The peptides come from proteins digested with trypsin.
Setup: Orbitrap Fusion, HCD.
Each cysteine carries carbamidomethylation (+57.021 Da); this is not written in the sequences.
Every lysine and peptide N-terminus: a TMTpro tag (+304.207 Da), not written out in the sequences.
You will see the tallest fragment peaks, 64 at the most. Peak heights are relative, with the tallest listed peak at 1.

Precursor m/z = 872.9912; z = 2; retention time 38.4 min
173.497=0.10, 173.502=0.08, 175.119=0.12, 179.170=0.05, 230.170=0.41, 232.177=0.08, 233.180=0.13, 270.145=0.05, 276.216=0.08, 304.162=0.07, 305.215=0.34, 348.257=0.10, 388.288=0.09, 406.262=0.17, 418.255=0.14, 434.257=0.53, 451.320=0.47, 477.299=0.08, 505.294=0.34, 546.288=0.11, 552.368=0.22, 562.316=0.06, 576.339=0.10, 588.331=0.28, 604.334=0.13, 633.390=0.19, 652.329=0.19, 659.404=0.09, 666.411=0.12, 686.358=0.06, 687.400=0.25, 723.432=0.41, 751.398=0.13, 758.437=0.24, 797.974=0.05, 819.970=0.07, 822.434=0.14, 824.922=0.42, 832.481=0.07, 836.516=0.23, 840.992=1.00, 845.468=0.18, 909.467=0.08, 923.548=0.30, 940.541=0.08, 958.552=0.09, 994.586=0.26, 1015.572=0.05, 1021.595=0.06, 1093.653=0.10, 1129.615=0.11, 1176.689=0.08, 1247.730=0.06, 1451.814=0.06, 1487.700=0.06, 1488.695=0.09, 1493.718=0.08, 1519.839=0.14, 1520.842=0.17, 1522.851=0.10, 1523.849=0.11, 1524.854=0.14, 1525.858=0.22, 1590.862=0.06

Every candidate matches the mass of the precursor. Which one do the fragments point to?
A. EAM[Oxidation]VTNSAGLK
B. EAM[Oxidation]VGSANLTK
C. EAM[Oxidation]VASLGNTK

C, that is, EAM[Oxidation]VASLGNTK. Number of matched b and y ions: 7 for A, 8 for B and 14 for C.

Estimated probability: 99%
Peak labels: 840.992 -> prec-CH4SO++ | 434.257 -> b1 | 451.320 -> y1 | 723.432 -> y4 | 505.294 -> b2 | 305.215 -> intact tag | 923.548 -> y6 | 588.331 -> b3-CH4SO | 994.586 -> y7 | 687.400 -> b4-CH4SO | 758.437 -> b5-CH4SO | 836.516 -> y5 | 552.368 -> y2 | 652.329 -> b3 | 845.468 -> b6-CH4SO | 406.262 -> a1 | 822.434 -> b5 | 751.398 -> b4 | 666.411 -> y3 | 1129.615 -> b9-CH4SO | 1093.653 -> y8 | 958.552 -> b7-CH4SO | 1176.689 -> y9-CH4SO | 909.467 -> b6 | 477.299 -> a2 | 1247.730 -> y10-CH4SO | 1015.572 -> b8-CH4SO